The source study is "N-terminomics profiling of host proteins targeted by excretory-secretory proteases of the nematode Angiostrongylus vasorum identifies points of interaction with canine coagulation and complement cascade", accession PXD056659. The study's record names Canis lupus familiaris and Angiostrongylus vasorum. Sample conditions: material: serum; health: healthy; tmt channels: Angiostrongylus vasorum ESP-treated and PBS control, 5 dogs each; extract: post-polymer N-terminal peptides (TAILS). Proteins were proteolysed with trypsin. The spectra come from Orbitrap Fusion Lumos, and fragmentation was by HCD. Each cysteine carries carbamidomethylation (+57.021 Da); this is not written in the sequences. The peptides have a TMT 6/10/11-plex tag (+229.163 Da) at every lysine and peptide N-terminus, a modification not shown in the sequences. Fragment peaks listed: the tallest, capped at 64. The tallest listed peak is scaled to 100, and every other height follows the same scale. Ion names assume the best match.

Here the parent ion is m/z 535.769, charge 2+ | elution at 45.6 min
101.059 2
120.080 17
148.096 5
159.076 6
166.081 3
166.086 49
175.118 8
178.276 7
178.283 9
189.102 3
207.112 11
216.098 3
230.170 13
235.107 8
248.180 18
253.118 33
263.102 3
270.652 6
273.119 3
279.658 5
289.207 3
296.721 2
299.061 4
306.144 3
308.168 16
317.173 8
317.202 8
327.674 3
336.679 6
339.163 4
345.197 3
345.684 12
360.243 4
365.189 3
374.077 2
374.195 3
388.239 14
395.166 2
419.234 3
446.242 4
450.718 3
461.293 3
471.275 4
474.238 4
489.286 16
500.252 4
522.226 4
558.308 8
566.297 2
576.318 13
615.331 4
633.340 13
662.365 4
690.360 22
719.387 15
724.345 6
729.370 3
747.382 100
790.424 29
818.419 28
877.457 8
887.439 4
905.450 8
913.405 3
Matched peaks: 166.086 = y1, 253.118 = y2, 317.202 = b1, 388.239 = b2, 489.286 = b3, 576.318 = b4, 633.340 = b5, 690.360 = b6, 747.382 = b7, 818.419 = b8, 905.450 = b9, 235.107 = y2-H2O, 306.144 = y3-H2O, 471.275 = b3-H2O, 558.308 = b4-H2O, 615.331 = b5-H2O, 729.370 = b7-H2O, 887.439 = b9-H2O, 289.207 = a1, 360.243 = a2, 461.293 = a3, 662.365 = a6, 719.387 = a7, 790.424 = a8, 877.457 = a9, 159.076 = internal AS, 216.098 = internal GAS, 273.119 = internal GGAS, 120.080 = F immonium, 230.170 = whole tag
First choice: SATSGGGASF
Certainty: almost certain
Chemical formula: C42[13C]4H72N11[15N]O17
Share of listed intensity explained: 71%
Cleavages seen: 9 of 9
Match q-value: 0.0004
Protein match: Fc receptor like 2 (LOC490399, A0A8C0YZN7)
Position in protein: 387-396
Termini: one end was not made by the enzyme
Order not shown by the fragments: none